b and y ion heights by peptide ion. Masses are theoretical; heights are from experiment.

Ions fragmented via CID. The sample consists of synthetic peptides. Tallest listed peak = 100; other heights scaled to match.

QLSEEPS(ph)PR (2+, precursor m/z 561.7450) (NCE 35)
[175.12, 2] <y1+>
[242.15, 7] <b2+>
[272.17, 16] <y2+>
[329.18, 3] <b3+>
[397.66, 2] <y6++>
[439.17, 8] <y3+>
[441.17, 21] <y7++>
[458.22, 6] <b4+>
[497.72, 7] <y8++>
[536.22, 100] <y4+>
[587.27, 6] <b5+>
[665.27, 19] <y5+>
[794.31, 4] <y6+>
[881.34, 21] <y7+>
[948.37, 1] <b8+>

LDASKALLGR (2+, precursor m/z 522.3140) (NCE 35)
[175.12, 3] <y1+>
[229.12, 14] <b2+>
[232.14, 9] <y2+>
[300.16, 5] <b3+>
[329.22, 9] <y6++>
[345.22, 15] <y3+>
[372.74, 10] <y7++>
[387.19, 6] <b4+>
[408.26, 100] <y8++>
[458.31, 34] <y4+>
[465.77, 36] <y9++>
[529.35, 70] <y5+>
[586.32, 7] <b6+>
[657.44, 23] <y6+>
[699.40, 5] <b7+>
[744.47, 18] <y7+>
[812.49, 5] <b8+>
[815.51, 11] <y8+>
[869.51, 1] <b9+>
[930.54, 2] <y9+>

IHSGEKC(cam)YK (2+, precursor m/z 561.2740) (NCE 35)
[251.15, 47] <b2+>
[310.18, 6] <y2+>
[338.18, 6] <b3+>
[470.21, 9] <y3+>
[488.22, 16] <b8++>
[504.73, 41] <y8++>
[524.25, 12] <b5+>
[598.30, 9] <y4+>
[652.34, 6] <b6+>
[784.37, 19] <y6+>
[871.40, 100] <y7+>
[975.44, 9] <b8+>

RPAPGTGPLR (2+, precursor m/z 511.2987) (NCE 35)
[175.12, 23] <y1+>
[254.16, 10] <b2+>
[288.20, 1] <y2+>
[290.66, 2] <b6++>
[319.17, 3] <b7++>
[325.20, 10] <b3+>
[349.20, 21] <y7++>
[367.70, 16] <b8++>
[384.72, 1] <y8++>
[385.26, 5] <y3+>
[424.24, 2] <b9++>
[433.25, 3] <y9++>
[442.28, 7] <y4+>
[479.27, 7] <b5+>
[543.32, 3] <y5+>
[580.32, 8] <b6+>
[600.35, 5] <y6+>
[637.34, 38] <b7+>
[697.40, 41] <y7+>
[734.39, 2] <b8+>
[768.44, 17] <y8+>
[847.48, 39] <b9+>
[865.49, 100] <y9+>

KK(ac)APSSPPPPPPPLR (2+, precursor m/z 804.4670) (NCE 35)
[299.21, 5] <b2+>
[369.71, 1] <b7++>
[370.24, 11] <b3+>
[385.26, 3] <y3+>
[387.24, 4] <y7++>
[418.24, 1] <b8++>
[435.76, 4] <y8++>
[466.76, 2] <b9++>
[467.30, 2] <b4+>
[482.31, 4] <y4+>
[484.29, 13] <y9++>
[527.81, 7] <y10++>
[554.33, 3] <b5+>
[563.82, 2] <b11++>
[579.36, 10] <y5+>
[612.34, 2] <b12++>
[619.85, 10] <y12++>
[641.36, 31] <b6+>
[655.37, 6] <y13++>
[660.87, 3] <b13++>
[676.41, 16] <y6+>
[717.41, 2] <b14++>
[738.41, 8] <b7+>
[740.42, 19] <y14++>
[773.47, 17] <y7+>
[835.47, 3] <b8+>
[870.52, 22] <y8+>
[932.52, 5] <b9+>
[967.57, 100] <y9+>
[1029.57, 4] <b10+>
[1054.60, 11] <y10+>
[1126.63, 3] <b11+>
[1141.64, 4] <y11+>
[1238.69, 72] <y12+>
[1309.73, 24] <y13+>
[1433.82, 2] <b14+>
[1479.83, 2] <y14+>

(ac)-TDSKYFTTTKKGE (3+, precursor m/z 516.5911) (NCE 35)
[148.06, 2] <y1+>
[205.08, 3] <y2+>
[231.14, 3] <y4++>
[259.09, 5] <b2+>
[281.66, 12] <y5++>
[319.15, 2] <b5++>
[332.19, 15] <y6++>
[333.18, 16] <y3+>
[346.12, 12] <b3+>
[382.71, 26] <y7++>
[443.20, 22] <b7++>
[456.25, 11] <y8++>
[461.27, 33] <y4+>
[474.22, 35] <b4+>
[493.73, 19] <b8++>
[537.78, 41] <y9++>
[544.25, 5] <b9++>
[562.32, 45] <y5+>
[601.82, 22] <y10++>
[608.30, 6] <b10++>
[637.28, 30] <b5+>
[645.34, 53] <y11++>
[663.37, 49] <y6+>
[672.35, 30] <b11++>
[700.86, 16] <b12++>
[702.85, 100] <y12++>
[764.41, 18] <y7+>
[784.35, 14] <b6+>
[885.40, 5] <b7+>
[911.48, 2] <y8+>
[986.45, 1] <b8+>
[1074.55, 3] <y9+>

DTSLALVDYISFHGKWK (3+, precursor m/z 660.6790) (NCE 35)
[217.08, 4] <b2+>
[417.20, 2] <b4+>
[445.24, 2] <y7++>
[488.24, 4] <b5+>
[583.31, 11] <y9++>
[601.32, 4] <b6+>
[640.82, 11] <y10++>
[690.36, 27] <y11++>
[700.39, 2] <b7+>
[746.90, 44] <y12++>
[782.42, 83] <y13++>
[838.96, 28] <y14++>
[882.48, 100] <y15++>
[889.47, 1] <y7+>
[917.46, 1] <b16++>

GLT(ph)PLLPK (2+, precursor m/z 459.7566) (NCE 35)
[147.11, 4] <y1+>
[171.11, 18] <b2+>
[244.17, 68] <y2+>
[284.20, 2] <y5++>
[352.13, 63] <b3+>
[357.25, 19] <y3+>
[374.70, 7] <y6++>
[431.25, 5] <y7++>
[470.33, 3] <y4+>
[562.26, 7] <b5+>
[567.39, 100] <y5+>
[675.35, 24] <b6+>
[748.40, 74] <y6+>
[772.40, 1] <b7+>

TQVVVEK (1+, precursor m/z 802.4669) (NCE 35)
[230.11, 18] <b2+>
[276.16, 14] <y2+>
[329.18, 86] <b3+>
[375.22, 80] <y3+>
[428.25, 100] <b4+>
[474.29, 71] <y4+>
[527.32, 59] <b5+>
[573.36, 53] <y5+>
[656.36, 51] <b6+>
[701.42, 3] <y6+>